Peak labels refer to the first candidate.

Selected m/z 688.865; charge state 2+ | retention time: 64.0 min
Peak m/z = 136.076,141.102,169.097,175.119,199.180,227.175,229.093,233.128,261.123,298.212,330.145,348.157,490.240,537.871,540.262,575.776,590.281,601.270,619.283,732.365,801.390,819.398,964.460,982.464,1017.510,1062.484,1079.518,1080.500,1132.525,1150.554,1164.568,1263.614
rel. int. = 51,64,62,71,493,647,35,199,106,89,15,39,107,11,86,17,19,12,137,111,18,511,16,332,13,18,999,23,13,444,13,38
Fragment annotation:
136.076	imm. Y
141.102	internal AP-CO
169.097	internal AP
175.119	y1
199.180	a2
227.175	b2
233.128	internal PY-CO
261.123	internal PY
298.212	b3
330.145	internal PYS-H2O
348.157	internal PYS
490.240	y3
540.262	y8(2+)
575.776	y9(2+)
590.281	internal PYSIE
601.270	y4-H2O
619.283	y4
732.365	y5
801.390	y6-H2O
819.398	y6
964.460	y7-H2O
982.464	y7
1062.484	y8-NH3
1079.518	y8
1150.554	y9
First choice: ILAPYSIEWER
Confidence: 0.99
Modified residues: none | Share of listed intensity explained: 97% | Backbone bonds with an ion: 8 of 10 | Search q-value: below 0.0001 | Source protein: Phenol 2-monooxygenase (SMACR_06784, A0A8S8ZNQ0) | Species: Sordaria macrospora | Observed mass: 1375.715 Da | Stretches of unproven order: W9-E10

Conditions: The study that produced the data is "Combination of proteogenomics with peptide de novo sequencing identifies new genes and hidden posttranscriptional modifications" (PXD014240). Material from Sordaria macrospora was analysed. Experimental condition: strain: R19027 (wild type); genotype: wild type; genome: PRJNA391581; material: mycelium; time: 7 days; medium: BMM liquid medium; method: trypsin digestion, pH 8. The peptides come from proteins digested with trypsin.